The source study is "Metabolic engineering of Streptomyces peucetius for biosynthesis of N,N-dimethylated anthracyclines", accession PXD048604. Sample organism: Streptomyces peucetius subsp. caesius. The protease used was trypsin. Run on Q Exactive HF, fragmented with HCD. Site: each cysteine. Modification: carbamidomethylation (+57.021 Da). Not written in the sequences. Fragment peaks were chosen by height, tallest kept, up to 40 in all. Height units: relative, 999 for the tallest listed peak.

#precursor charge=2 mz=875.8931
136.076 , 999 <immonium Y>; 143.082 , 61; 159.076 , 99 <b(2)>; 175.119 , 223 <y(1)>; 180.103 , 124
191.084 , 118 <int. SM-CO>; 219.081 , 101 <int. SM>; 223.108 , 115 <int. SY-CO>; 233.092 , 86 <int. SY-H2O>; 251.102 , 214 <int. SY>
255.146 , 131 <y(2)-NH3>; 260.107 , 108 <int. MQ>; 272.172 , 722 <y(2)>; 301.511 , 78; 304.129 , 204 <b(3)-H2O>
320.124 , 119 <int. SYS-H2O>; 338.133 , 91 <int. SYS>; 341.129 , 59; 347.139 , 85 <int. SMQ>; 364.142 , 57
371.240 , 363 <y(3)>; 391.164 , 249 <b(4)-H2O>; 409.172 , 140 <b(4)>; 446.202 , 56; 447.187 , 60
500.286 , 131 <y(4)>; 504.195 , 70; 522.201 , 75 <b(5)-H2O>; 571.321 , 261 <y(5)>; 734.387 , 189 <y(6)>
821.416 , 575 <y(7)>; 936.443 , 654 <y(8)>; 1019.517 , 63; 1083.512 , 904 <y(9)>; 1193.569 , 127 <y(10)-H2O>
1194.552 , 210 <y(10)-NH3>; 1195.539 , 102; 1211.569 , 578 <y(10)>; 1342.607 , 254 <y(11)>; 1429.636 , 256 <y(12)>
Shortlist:
  ASYSMQFDSYAEVPR, probability 0.99
Modifications: none | Chemical formula: C77H111N19O26S | Calculated monoisotopic mass: 1749.7668 Da | Error: +2.7 ppm | Intensity explained: 92% | Protein match: Elongation factor G (fusA, A0ABY6IAE1) | Location: 681-695 | Measured neutral mass: 1749.772 Da